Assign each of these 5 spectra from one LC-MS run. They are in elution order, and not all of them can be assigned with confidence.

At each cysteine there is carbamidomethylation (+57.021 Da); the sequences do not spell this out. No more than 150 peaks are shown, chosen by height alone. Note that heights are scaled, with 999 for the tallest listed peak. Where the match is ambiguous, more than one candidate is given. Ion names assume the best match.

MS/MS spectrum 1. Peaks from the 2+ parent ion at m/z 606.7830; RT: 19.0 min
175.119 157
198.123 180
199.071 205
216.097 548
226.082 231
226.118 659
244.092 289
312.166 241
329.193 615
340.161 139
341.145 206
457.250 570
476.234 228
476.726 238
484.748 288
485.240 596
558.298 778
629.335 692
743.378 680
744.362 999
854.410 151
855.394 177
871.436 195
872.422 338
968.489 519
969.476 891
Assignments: y8 = 744.362, y10 = 969.476, y6 = 558.298, y7 = 629.335, internal PQ = 226.118, y3 = 329.193, y10++ = 485.240, y5 = 457.250, a2 = 216.097, y9 = 872.422, b2 = 244.092, y3-NH3 = 312.166, y10-NH3++ = 476.726, b2-H2O = 226.082, y10-H2O++ = 476.234, b3 = 341.145, internal PQ-CO = 198.123, y9-NH3 = 855.394, y1 = 175.119, y9-H2O = 854.410
Possible identities: {"NEPQN[+0.9840]ATGAPGR": "80%", "NEPQ[+0.9840]NATGAPGR": "20%"}

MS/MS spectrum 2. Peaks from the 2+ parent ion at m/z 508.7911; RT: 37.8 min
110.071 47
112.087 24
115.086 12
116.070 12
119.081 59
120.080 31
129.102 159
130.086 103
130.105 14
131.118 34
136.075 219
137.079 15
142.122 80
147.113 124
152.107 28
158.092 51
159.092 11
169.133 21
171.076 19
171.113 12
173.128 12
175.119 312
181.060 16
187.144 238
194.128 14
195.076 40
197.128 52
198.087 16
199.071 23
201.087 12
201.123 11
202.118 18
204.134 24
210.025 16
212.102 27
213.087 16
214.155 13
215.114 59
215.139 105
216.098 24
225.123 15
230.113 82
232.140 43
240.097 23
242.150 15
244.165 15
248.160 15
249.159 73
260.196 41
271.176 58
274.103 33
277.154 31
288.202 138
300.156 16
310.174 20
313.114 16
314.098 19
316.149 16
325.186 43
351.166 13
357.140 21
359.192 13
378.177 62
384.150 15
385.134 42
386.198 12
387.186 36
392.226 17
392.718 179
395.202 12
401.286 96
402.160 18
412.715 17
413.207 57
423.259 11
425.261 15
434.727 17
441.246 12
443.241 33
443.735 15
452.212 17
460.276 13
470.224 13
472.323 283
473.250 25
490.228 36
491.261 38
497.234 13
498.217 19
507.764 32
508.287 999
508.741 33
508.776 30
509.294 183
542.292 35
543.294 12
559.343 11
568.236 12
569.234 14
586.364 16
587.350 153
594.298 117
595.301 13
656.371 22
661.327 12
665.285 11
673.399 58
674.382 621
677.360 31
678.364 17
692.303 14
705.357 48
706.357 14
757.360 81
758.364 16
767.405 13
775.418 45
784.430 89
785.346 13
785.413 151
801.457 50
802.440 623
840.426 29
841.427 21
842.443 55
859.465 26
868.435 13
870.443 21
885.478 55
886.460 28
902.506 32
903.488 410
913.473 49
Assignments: y7 = 802.440, y6 = 674.382, y8 = 903.488, y1 = 175.119, y4 = 472.323, a2 = 187.144, y7-H2O++ = 392.718, y5 = 587.350, y7-NH3 = 785.413, y2 = 288.202, b2 = 215.139, y3 = 401.286, y7-H2O = 784.430, internal TQ = 230.113, y2-NH3 = 271.176, y8-H2O = 885.478, b2-H2O = 197.128, y1-NH3 = 158.092, b3-H2O = 325.186, internal SN[+0.9840]AI = 387.186, internal SN[+0.9840]A = 274.103, y8-H2O++ = 443.241, y8-NH3 = 886.460, internal TQ-H2O = 212.102, internal QS = 216.098, imm. R-NH3 = 112.087, y6-H2O = 656.371, internal QSN[+0.9840]A = 402.160, internal TQ-CO = 202.118, internal QS-H2O = 198.087, internal N[+0.9840]AI = 300.156, y8-NH3++ = 443.735
Possible identities: {"ITQSN[+0.9840]AILR": "99%"}

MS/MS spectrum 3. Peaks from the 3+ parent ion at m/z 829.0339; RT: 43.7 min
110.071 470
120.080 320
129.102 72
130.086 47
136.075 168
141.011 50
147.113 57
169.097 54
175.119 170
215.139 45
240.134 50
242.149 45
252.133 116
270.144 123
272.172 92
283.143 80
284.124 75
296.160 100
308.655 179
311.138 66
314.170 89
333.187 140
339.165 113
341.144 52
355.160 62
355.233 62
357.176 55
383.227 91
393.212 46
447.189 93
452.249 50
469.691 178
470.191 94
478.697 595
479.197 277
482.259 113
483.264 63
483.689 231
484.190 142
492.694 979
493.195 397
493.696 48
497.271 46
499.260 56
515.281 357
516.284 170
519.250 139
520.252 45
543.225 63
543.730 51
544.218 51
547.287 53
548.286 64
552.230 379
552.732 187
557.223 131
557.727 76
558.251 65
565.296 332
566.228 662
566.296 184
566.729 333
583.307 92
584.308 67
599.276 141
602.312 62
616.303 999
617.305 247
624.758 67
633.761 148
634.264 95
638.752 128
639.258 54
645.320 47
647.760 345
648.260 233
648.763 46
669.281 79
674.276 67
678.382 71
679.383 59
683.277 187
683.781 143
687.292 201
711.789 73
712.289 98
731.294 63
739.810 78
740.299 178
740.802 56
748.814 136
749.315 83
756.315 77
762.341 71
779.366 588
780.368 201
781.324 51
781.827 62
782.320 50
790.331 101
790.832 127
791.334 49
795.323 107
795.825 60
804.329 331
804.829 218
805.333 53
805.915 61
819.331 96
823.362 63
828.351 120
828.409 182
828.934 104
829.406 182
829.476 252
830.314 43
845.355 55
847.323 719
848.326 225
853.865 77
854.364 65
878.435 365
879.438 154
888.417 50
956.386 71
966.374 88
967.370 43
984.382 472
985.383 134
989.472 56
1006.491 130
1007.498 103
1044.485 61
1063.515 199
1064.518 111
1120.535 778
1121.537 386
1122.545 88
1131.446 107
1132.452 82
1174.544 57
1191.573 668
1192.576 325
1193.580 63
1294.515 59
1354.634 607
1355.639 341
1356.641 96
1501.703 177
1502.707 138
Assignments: y6 = 616.303, b7++ = 492.694, y11 = 1120.535, b6 = 847.323, y12 = 1191.573, b8++ = 566.228, y13 = 1354.634, y7 = 779.366, b7 = 984.382, imm. H = 110.071, b7++ isotope = 493.195, y11 isotope = 1121.537, y8 = 878.435, b9++ = 647.760, y13 isotope = 1355.639, b8++ isotope = 566.729, b13++ = 804.329, y12 isotope = 1192.576, imm. F = 120.080, y6 isotope = 617.305, b9++ isotope = 648.260, b7-H2O++ = 483.689, b6 isotope = 848.326, b13++ isotope = 804.829, b5 = 687.292, y7 isotope = 780.368, y10 = 1063.515, b10++ = 683.277, y6++ = 308.655, b12++ = 740.299, y14 = 1501.703, y1 = 175.119, imm. Y = 136.075, y8 isotope = 879.438, b10++ isotope = 683.781, b7-H2O++ isotope = 484.190, y6-NH3 = 599.276, y3 = 333.187, y5 = 519.250, y14 isotope = 1502.707, b7 isotope = 985.383, b8-H2O++ = 557.223, y9 = 1006.491, b9-H2O++ = 638.752, y10 isotope = 1064.518, b8 = 1131.446, b13-H2O++ = 795.323, y9 isotope = 1007.498, b11++ isotope = 712.289, y13 2nd isotope = 1356.641, a6 = 819.331, internal YPGE = 447.189, a2 = 272.172, y11 2nd isotope = 1122.545, b7-H2O = 966.374, b8 isotope = 1132.452, b2-NH3 = 283.143, b5-H2O = 669.281, b14++ = 853.865, b8-H2O++ isotope = 557.727, internal PGE = 284.124, b11++ = 711.789, a7 = 956.386, y7-NH3 = 762.341, b10-H2O++ = 674.276, internal FY = 311.138, b4 = 558.251, b14++ isotope = 854.364, b12-H2O++ = 731.294, p-NH3+++ = 823.362, y12 2nd isotope = 1193.580, internal PGEA = 355.160, b13-H2O++ isotope = 795.825, b9 = 1294.515, y12-NH3 = 1174.544, b12++ isotope = 740.802, y9-NH3 = 989.472, b14-NH3++ = 845.355, b9-H2O++ isotope = 639.258, b13++ 2nd isotope = 805.333, b7++ 2nd isotope = 493.696, b9++ 2nd isotope = 648.763, y5 isotope = 520.252, b7-H2O isotope = 967.370
Possible identities: {"[+42.0106]-TREEECHFYAGGQVYPGEASR": "99%"}

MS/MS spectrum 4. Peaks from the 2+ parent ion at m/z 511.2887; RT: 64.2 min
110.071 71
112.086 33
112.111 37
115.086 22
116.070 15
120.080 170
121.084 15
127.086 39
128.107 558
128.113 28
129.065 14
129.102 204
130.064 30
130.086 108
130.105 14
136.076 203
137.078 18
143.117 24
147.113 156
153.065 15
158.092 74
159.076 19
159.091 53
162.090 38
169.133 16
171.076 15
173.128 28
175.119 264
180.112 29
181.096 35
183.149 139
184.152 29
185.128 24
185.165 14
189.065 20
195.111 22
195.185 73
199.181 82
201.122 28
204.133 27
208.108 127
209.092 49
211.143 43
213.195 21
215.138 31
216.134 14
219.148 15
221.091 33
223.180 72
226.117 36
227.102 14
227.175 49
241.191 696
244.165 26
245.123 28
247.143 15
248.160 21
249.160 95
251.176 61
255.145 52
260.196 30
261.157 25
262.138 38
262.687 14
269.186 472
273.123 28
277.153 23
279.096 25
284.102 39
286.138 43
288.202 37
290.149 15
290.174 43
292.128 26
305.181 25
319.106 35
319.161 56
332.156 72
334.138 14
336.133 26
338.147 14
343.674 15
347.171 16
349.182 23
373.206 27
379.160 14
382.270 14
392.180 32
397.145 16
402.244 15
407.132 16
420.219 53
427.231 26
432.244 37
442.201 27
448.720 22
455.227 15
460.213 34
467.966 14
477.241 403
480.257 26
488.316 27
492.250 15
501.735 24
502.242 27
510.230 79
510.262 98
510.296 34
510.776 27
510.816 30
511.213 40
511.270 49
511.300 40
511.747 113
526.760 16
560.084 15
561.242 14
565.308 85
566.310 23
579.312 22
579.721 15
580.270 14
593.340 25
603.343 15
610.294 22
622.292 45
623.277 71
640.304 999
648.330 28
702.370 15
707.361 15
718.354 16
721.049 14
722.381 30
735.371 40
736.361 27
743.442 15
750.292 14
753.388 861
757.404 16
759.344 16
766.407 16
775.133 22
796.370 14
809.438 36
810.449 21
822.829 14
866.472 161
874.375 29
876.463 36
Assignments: y6 = 640.304, y7 = 753.388, a2 = 241.191, a1 = 128.107, b2 = 269.186, y5 = 477.241, y1 = 175.119, imm. Y = 136.076, y8 = 866.472, internal IY-CO = 249.160, internal LI-CO = 199.181, y1-NH3 = 158.092, y3-NH3 = 332.156, y6-NH3 = 623.277, b2-H2O = 251.176, y4 = 420.219, internal LI = 227.175, y6-H2O = 622.292, y7-H2O = 735.371, y5-NH3 = 460.213, imm. R-NH3 = 112.086, internal YG = 221.091, y2-NH3 = 245.123, y7-NH3 = 736.361, internal YGA = 292.128, internal IY = 277.153, y3 = 349.182, internal AS = 159.076, imm. Y isotope = 137.078, internal GA = 129.065, internal YGAS = 379.160, b3 = 382.270
Possible identities: {"[+42.0106]-LLIYGASSR": "99%"}

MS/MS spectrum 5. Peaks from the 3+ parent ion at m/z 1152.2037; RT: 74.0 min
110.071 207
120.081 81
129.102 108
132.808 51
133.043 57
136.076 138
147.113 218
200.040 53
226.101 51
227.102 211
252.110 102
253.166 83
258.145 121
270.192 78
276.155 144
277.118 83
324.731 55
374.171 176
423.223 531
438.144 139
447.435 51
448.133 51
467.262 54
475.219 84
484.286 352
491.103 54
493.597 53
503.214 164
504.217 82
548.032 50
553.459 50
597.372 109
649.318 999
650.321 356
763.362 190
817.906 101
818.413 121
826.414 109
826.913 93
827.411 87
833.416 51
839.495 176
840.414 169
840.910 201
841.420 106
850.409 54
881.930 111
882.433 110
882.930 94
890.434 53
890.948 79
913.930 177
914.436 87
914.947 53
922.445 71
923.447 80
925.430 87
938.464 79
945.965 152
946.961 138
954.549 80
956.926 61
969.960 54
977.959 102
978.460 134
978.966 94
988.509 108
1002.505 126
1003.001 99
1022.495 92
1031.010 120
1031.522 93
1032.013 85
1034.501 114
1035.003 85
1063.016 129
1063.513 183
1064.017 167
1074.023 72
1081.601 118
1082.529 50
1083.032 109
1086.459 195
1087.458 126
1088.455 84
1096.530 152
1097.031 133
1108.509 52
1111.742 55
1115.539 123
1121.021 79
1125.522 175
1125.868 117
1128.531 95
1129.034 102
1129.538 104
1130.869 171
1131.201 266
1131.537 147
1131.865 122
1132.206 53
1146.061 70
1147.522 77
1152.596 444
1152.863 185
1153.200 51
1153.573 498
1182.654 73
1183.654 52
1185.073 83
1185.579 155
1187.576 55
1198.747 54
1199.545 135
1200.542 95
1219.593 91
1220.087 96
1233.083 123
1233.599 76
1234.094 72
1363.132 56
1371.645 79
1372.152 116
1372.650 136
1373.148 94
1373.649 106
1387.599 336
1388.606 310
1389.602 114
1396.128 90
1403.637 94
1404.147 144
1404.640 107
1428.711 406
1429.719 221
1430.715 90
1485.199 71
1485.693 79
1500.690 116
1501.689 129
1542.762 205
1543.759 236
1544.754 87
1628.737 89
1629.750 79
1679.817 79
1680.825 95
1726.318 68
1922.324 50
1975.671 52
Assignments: y5 = 649.318, y3 = 423.223, b12 = 1428.711, y5 isotope = 650.321, b4 = 484.286, y11 = 1387.599, y11 isotope = 1388.606, p-CH4SO+++ isotope = 1131.201, b13 isotope = 1543.759, b12 isotope = 1429.719, y1 = 147.113, internal PE = 227.102, imm. H = 110.071, b13 = 1542.762, b14++ isotope = 840.910, y8 = 1086.459, y6 = 763.362, b18++ isotope = 1063.513, b15++ = 913.930, b7 = 839.495, internal PEF = 374.171, p-CH4SO+++ = 1130.869, b14++ = 840.414, b18++ 2nd isotope = 1064.017, internal PEFE = 503.214, b20++ isotope = 1185.579, p-CH4SO+++ 2nd isotope = 1131.537, y2 = 276.155, b23++ isotope = 1404.147, internal CYN = 438.144, imm. Y = 136.076, y9 = 1199.545, b16++ isotope = 978.460, y12 isotope = 1501.689, b18++ = 1063.016, y8 isotope = 1087.458, p-CH4SO+++ 3rd isotope = 1131.865, y2-H2O = 258.145, b9 = 1081.601, y12 = 1500.690, b17++ = 1034.501, y11 2nd isotope = 1389.602, b5 = 597.372, y1-H2O = 129.102, b23++ 2nd isotope = 1404.640, b19++ 2nd isotope = 1129.538, b19++ isotope = 1129.034, internal NH = 252.110, b16++ = 977.959, y9 isotope = 1200.542, b19++ = 1128.531, b14 isotope = 1680.825, b23++ = 1403.637, b16++ 2nd isotope = 978.966, b12 2nd isotope = 1430.715, y13 = 1628.737, b15++ isotope = 914.436, b13 2nd isotope = 1544.754, b17++ isotope = 1035.003, y8 2nd isotope = 1088.455, internal EF = 277.118, b2-NH3 = 253.166, b20++ = 1185.073, internal PEFE isotope = 504.217, imm. F = 120.081, y13 isotope = 1629.750, b14 = 1679.817, b2 = 270.192, b10 = 1182.654, y15++ = 956.926, imm. C(cam) = 133.043, b4-NH3 = 467.262, b10 isotope = 1183.654
Possible identities: {"IRVDILENQTMDNHM[+15.9949]QLGMICYNPEFEK": "99%"}

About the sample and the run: Sample species: Homo sapiens. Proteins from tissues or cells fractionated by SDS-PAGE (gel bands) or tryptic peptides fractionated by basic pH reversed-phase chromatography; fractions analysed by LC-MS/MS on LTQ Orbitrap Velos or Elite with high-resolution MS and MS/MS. Sample details: clinical group: histologically normal; time: adult; material: testis; extract: SDS-PAGE gel protein fractionation; method: gel fractionation, LTQ Orbitrap Elite; fraction: 19. Proteolysis: trypsin. Fragmentation by HCD.